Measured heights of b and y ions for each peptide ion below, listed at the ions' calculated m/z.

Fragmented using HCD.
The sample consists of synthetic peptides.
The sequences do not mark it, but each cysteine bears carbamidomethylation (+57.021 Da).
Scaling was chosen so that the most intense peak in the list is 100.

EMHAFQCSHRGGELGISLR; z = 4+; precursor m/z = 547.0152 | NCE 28
175.119 | 14 = y1
188.121 | 3 = y3++
244.663 | 9 = y4++
273.174 | 2 = y5++
288.203 | 7 = y2
329.716 | 6 = y6++
375.235 | 100 = y3
398.149 | 10 = b3
469.186 | 5 = b4
481.249 | 2 = y13+++
488.319 | 25 = y4
509.879 | 8 = b13+++
529.309 | 6 = y10++
545.341 | 76 = y5
566.581 | 11 = b15+++
572.958 | 12 = y15+++
596.637 | 26 = y16+++
597.839 | 22 = y11++
616.255 | 3 = b5
633.286 | 3 = b17+++
641.355 | 32 = y12++
642.323 | 42 = y17+++
658.425 | 8 = y6
721.370 | 32 = y13++
764.314 | 32 = b13++
785.399 | 3 = y14++
820.856 | 7 = b14++
849.367 | 32 = b15++
858.934 | 6 = y15++
894.452 | 5 = y16++

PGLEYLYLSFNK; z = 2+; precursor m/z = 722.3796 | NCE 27
147.113 | 18 = y1
155.081 | 64 = b2
261.156 | 34 = y2
268.166 | 64 = b3
397.208 | 98 = b4
408.224 | 23 = y3
495.256 | 69 = y4
560.271 | 46 = b5
608.340 | 48 = y5
673.356 | 43 = b6
771.404 | 92 = y6
836.419 | 29 = b7
884.488 | 70 = y7
949.503 | 22 = b8
1036.535 | 11 = b9
1047.551 | 100 = y8
1176.594 | 62 = y9
1289.678 | 28 = y10
1297.646 | 6 = b11
1346.699 | 49 = y11

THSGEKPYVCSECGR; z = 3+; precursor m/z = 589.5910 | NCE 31
175.119 | 2 = y1
232.140 | 2 = y2
239.114 | 82 = b2
326.146 | 10 = b3
369.182 | 3 = b7++
383.167 | 1 = b4
384.642 | 5 = y6++
392.171 | 8 = y3
434.176 | 2 = y7++
450.714 | 6 = b8++
500.248 | 6 = b9++
512.210 | 6 = b5
521.214 | 7 = y4
564.234 | 16 = y9++
580.264 | 3 = b10++
608.246 | 28 = y5
628.282 | 12 = y10++
640.305 | 5 = b6
688.301 | 1 = b12++
692.803 | 2 = y11++
721.314 | 17 = y12++
764.830 | 100 = y13++
768.276 | 57 = y6
833.359 | 1 = y14++
867.345 | 25 = y7
900.421 | 2 = b8
999.489 | 2 = b9
1030.408 | 11 = y8
1127.461 | 58 = y9
1255.556 | 1 = y10

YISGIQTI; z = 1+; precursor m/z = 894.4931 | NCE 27
132.102 | 22 = y1
233.150 | 3 = y2
277.155 | 30 = b2
361.208 | 61 = y3
364.187 | 11 = b3
421.208 | 100 = b4
474.292 | 5 = y4
534.292 | 62 = b5
618.346 | 27 = y6
662.351 | 39 = b6
763.398 | 28 = b7

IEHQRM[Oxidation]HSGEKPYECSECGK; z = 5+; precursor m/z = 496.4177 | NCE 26
147.113 | 3 = y1
182.586 | 2 = y3++
204.134 | 8 = y2
243.134 | 6 = b2
290.623 | 3 = y5++
316.820 | 2 = b7+++
345.831 | 4 = b8+++
364.165 | 46 = y3
364.838 | 1 = b9+++
370.639 | 5 = y6++
380.193 | 2 = b3
474.727 | 12 = b7++
493.208 | 100 = y4
510.878 | 3 = y13+++
518.243 | 1 = b8++
537.256 | 4 = b13+++
580.240 | 36 = y5
611.275 | 4 = b10++
629.266 | 2 = y10++
633.614 | 19 = b15+++
657.610 | 4 = y16+++
662.625 | 17 = b16+++
675.323 | 2 = b11++
693.787 | 1 = y11++
700.296 | 3 = y17+++
705.639 | 4 = b17+++
722.298 | 5 = y12++
740.270 | 8 = y6
765.814 | 2 = y13++
869.313 | 2 = y7

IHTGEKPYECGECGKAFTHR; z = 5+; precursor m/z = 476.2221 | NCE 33
156.593 | 7 = y2++
175.119 | 43 = y1
207.116 | 5 = y3++
251.150 | 100 = b2
312.178 | 35 = y2
316.169 | 6 = y5++
326.164 | 9 = y8+++
352.198 | 13 = b3
380.217 | 10 = y6++
408.727 | 25 = y7++
413.226 | 41 = y3
441.529 | 7 = y11+++
463.740 | 6 = b8++
488.743 | 81 = y8++
528.261 | 10 = b9++
538.262 | 14 = b5
553.264 | 18 = y9++
560.294 | 41 = y4
571.249 | 21 = y14+++
581.775 | 43 = y10++
608.277 | 8 = b10++
613.947 | 10 = y15+++
631.331 | 87 = y5
636.788 | 9 = b11++
661.790 | 43 = y11++
675.968 | 11 = y17+++
726.311 | 12 = y12++
759.426 | 10 = y6
807.843 | 14 = y13++
816.448 | 17 = y7
856.369 | 38 = y14++
976.478 | 6 = y8

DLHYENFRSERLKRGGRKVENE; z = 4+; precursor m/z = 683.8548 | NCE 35
148.060 | 27 = y1
229.118 | 7 = b2
366.177 | 39 = b3
481.283 | 5 = y12+++
538.251 | 4 = b8++
618.309 | 18 = y5
654.364 | 5 = y16+++
692.379 | 21 = y17+++
735.393 | 28 = y18+++
789.747 | 100 = y19+++
835.434 | 45 = y20+++

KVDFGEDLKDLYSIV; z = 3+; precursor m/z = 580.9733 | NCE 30
118.086 | 100 = y1
228.171 | 5 = b2
231.170 | 24 = y2
343.198 | 16 = b3
490.266 | 21 = b4
547.287 | 4 = b5
574.285 | 27 = b10++
630.827 | 30 = b11++
676.330 | 18 = b6
712.359 | 18 = b12++
755.875 | 52 = b13++
791.357 | 16 = b7
812.417 | 14 = b14++
904.441 | 27 = b8
1032.536 | 9 = b9
1147.563 | 6 = b10

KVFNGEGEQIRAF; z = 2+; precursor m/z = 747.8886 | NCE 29
166.086 | 8 = y1
228.171 | 22 = b2
375.239 | 12 = b3
393.224 | 16 = y3
489.282 | 10 = b4
629.831 | 10 = b11++
665.349 | 19 = b12++
820.431 | 42 = y7
949.474 | 19 = y8
1006.495 | 58 = y9
1120.538 | 53 = y10
1267.607 | 100 = y11
1366.675 | 33 = y12

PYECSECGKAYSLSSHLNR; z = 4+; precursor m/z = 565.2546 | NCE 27
175.119 | 6 = y1
261.123 | 39 = b2
270.156 | 25 = y4++
289.162 | 15 = y2
313.672 | 10 = y5++
357.188 | 28 = y6++
390.166 | 22 = b3
402.246 | 42 = y3
413.730 | 8 = y7++
444.905 | 5 = y12+++
457.246 | 11 = y8++
498.249 | 37 = y13+++
538.778 | 14 = y9++
539.305 | 28 = y4
541.263 | 7 = y14+++
550.197 | 9 = b4
570.274 | 20 = y15+++
574.296 | 33 = y10++
591.731 | 6 = b10++
619.591 | 4 = b16+++
623.617 | 57 = y16+++
626.337 | 24 = y5
666.632 | 100 = y17+++
666.855 | 16 = y12++
713.369 | 31 = y6
716.779 | 9 = b12++
720.986 | 97 = y18+++
746.870 | 18 = y13++
811.391 | 9 = y14++
826.453 | 4 = y7
854.907 | 21 = y15++
913.485 | 14 = y8
934.923 | 21 = y16++